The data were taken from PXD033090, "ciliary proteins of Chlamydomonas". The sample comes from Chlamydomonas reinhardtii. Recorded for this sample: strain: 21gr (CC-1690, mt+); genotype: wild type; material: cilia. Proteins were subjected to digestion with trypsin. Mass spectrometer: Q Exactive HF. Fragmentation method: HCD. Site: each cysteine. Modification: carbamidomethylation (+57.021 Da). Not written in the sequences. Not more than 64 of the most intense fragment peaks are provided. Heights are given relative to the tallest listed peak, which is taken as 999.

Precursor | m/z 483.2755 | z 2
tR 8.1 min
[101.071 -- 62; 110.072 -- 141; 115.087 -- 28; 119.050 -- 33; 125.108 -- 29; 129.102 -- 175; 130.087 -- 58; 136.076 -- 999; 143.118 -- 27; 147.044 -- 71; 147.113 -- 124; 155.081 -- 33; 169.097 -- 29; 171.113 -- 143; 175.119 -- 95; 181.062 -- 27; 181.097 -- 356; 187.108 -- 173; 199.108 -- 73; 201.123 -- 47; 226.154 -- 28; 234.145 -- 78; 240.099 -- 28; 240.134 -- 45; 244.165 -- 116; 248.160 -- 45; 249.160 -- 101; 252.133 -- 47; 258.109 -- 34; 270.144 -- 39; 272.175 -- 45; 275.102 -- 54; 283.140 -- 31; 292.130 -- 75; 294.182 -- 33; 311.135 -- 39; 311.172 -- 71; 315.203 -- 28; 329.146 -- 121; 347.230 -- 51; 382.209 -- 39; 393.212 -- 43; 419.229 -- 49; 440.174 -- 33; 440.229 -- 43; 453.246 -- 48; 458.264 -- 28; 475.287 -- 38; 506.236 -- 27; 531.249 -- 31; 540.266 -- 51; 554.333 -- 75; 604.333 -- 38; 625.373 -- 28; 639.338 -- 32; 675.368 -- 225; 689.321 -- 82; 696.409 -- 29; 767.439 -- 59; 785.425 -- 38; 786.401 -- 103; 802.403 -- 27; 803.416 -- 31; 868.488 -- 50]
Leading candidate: PTAAAPAAAPK 99%
Modifications: none
Precursor error: +2.3 ppm
Intensity explained: 30%
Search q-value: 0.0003
Protein match: Uncharacterized protein (CHLRE_16g658900v5, A0A2K3CTE7)
Residues: 574-584
Organism: Chlamydomonas reinhardtii
Peak annotations:
mz,ion
129.102,y1-18
130.087,y1-17
147.113,y1
171.113,a2
181.097,b2-18
199.108,b2
226.154,y2-18
240.134,internal AAP
244.165,y2
252.133,b3-18
270.144,b3
311.172,internal AAAP
315.203,y3
554.333,y6
625.373,y7
696.409,y8
767.439,y9
868.488,y10